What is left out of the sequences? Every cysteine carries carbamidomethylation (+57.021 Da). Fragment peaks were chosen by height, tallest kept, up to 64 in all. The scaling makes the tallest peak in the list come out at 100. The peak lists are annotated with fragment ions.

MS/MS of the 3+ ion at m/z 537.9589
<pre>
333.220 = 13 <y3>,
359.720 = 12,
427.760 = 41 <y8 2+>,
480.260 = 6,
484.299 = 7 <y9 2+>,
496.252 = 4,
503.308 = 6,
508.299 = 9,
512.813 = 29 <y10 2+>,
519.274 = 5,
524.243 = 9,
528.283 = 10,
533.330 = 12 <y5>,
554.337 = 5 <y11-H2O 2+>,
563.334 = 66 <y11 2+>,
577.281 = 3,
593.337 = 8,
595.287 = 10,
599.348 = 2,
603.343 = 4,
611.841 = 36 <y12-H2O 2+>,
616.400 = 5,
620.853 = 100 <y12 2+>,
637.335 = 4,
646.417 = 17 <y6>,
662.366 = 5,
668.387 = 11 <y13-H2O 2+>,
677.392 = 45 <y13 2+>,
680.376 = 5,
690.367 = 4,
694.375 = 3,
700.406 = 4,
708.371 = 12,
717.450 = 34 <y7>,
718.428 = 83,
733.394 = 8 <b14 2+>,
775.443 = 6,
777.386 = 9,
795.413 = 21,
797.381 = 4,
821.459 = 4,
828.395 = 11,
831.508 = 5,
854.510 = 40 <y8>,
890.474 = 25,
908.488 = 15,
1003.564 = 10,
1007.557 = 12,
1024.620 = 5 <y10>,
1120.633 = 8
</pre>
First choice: EELDTGLHALSIVSK [high, 99%]
PTMs: none; Theoretical neutral mass: 1610.8516 Da; Intensity explained: 58%; Bonds covered: 11 of 14; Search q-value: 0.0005; Precursor neutral mass: 1610.855 Da

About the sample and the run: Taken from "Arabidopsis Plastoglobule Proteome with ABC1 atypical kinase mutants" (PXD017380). The sample was obtained from Arabidopsis thaliana. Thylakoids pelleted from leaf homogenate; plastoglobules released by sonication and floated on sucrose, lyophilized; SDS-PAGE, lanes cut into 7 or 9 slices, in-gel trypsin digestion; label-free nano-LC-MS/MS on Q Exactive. Conditions of this sample: strain: Col-0; time: 2.5 weeks growth; medium: soil, 16 hour photoperiod. Cleavage enzyme: trypsin. These spectra were measured on Q Exactive.